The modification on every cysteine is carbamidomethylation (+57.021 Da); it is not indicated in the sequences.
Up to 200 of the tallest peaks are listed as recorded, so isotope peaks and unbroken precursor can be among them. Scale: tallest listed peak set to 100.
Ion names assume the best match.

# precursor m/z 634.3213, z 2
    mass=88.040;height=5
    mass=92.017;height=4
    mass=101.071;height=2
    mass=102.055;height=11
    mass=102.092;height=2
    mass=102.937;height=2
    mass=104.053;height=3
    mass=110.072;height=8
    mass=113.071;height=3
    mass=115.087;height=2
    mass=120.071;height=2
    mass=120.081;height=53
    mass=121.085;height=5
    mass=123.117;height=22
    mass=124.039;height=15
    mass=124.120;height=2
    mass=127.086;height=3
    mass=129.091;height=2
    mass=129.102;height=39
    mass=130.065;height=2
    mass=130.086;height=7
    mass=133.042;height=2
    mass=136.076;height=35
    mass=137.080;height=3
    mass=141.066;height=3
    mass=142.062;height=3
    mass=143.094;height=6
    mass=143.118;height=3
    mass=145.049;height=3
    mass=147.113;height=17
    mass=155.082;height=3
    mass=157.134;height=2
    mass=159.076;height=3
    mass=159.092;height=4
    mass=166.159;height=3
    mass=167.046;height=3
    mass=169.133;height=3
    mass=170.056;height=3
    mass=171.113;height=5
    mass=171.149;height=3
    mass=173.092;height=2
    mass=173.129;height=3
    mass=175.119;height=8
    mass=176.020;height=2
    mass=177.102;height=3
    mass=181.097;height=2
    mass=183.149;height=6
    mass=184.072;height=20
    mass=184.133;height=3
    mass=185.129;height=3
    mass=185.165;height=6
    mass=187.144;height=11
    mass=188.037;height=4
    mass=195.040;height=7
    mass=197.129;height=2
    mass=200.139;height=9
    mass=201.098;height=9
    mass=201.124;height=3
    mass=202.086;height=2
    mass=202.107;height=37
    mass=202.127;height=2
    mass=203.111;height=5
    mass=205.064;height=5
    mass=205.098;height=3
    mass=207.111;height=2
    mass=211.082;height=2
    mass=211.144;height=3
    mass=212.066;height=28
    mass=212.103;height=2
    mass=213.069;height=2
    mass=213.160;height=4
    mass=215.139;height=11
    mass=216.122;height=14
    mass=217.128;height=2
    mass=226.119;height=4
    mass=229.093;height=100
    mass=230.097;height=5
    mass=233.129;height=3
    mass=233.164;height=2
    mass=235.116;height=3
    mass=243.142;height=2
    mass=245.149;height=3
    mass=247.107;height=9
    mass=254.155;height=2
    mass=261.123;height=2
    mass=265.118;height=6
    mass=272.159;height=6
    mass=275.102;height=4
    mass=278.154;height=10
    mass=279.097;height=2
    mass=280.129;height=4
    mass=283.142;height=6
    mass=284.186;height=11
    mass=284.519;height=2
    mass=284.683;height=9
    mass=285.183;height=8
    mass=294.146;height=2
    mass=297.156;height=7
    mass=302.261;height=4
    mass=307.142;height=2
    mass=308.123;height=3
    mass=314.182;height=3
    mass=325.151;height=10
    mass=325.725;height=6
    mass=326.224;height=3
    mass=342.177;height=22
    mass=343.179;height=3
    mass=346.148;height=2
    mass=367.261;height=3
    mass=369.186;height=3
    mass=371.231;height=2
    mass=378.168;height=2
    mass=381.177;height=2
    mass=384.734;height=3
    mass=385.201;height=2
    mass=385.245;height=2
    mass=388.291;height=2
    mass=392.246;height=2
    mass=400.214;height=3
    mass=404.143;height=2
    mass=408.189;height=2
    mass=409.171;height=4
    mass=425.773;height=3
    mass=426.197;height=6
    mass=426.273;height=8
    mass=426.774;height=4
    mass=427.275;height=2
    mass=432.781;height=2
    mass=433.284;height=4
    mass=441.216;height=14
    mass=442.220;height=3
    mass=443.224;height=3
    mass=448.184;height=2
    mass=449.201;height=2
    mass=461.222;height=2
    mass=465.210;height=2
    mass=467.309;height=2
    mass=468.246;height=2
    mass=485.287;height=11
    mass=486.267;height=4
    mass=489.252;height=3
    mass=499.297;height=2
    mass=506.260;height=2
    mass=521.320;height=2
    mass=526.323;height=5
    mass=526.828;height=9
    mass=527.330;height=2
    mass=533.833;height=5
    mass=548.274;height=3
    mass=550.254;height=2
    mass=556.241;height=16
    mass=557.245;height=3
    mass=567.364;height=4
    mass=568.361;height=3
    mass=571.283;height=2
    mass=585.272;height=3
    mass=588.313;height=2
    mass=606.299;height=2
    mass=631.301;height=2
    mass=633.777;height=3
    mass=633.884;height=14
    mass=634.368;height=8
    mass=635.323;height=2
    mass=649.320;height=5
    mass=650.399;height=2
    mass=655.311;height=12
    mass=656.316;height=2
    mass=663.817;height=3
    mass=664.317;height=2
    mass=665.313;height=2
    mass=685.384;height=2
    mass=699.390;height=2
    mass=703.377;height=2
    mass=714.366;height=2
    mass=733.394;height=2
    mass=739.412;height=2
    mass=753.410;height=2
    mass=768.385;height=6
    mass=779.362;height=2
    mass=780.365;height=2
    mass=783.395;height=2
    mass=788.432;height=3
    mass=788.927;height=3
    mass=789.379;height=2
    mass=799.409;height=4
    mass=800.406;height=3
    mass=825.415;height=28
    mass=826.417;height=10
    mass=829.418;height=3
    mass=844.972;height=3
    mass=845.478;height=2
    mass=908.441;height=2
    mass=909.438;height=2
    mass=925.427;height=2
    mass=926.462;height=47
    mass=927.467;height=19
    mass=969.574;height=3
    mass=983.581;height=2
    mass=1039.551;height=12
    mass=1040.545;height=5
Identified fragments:
m/z 147.113: y1 +K
m/z 278.154: y2 +M
m/z 441.216: y3 +Y
m/z 556.241: y4 +D
m/z 655.311: y5 +V
m/z 768.385: y6 +L
m/z 825.415: y7 +G
m/z 926.462: y8 +T
m/z 1039.551: y9 +I
m/z 229.093: b2 +NN
m/z 342.177: b3 +I
m/z 443.224: b4 +T
m/z 129.102: y1-H2O
m/z 130.086: y1-NH3
m/z 261.123: y2-NH3
m/z 211.082: b2-H2O
m/z 212.066: b2-NH3
m/z 325.151: b3-NH3
m/z 426.197: b4-NH3
m/z 201.098: a2
m/z 314.182: a3
m/z 141.066: internal TG-H2O
m/z 143.118: internal GL-CO
m/z 159.076: internal TG
m/z 171.113: internal GL
m/z 185.165: internal LV-CO
m/z 187.144: internal IT-CO
m/z 197.129: internal IT-H2O
m/z 213.160: internal LV
m/z 215.139: internal IT
m/z 272.159: internal ITG
m/z 279.097: internal DY
m/z 371.231: internal TGLV
m/z 378.168: internal VDY
m/z 385.245: internal ITGL
m/z 88.040: D immonium
m/z 104.053: M immonium
m/z 136.076: Y immonium
m/z 137.080: Y immonium 13C
m/z 213.069: b2-NH3 13C
m/z 230.097: b2 13C
m/z 343.179: b3 13C
m/z 442.220: y3 13C
m/z 557.245: y4 13C
m/z 656.316: y5 13C
m/z 826.417: y7 13C
m/z 927.467: y8 13C
Peptide: NNITGLVDYMK
Match probability: 0.99
Modifications: none; Error: +0.2 ppm; Share of listed intensity explained: 45%; Backbone bonds with an ion: 9 of 10; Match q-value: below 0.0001; Protein match: Photosystem II extrinsic protein V (psbV, D1J771); Observed mass: 1266.628 Da

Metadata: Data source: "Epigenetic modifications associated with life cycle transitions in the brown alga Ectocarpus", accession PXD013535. The sample originates from Ectocarpus siliculosus. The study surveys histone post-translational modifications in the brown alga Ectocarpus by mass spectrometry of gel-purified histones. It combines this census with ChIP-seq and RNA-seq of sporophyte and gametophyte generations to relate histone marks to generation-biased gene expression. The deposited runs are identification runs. Conditions of this sample: strain: Ec32; material: histones from isolated nuclei; extract: acid-extracted histones, SDS-PAGE gel band, protease digest. The digesting enzyme was trypsin. Recorded with HCD fragmentation (instrument: Q Exactive HF-X).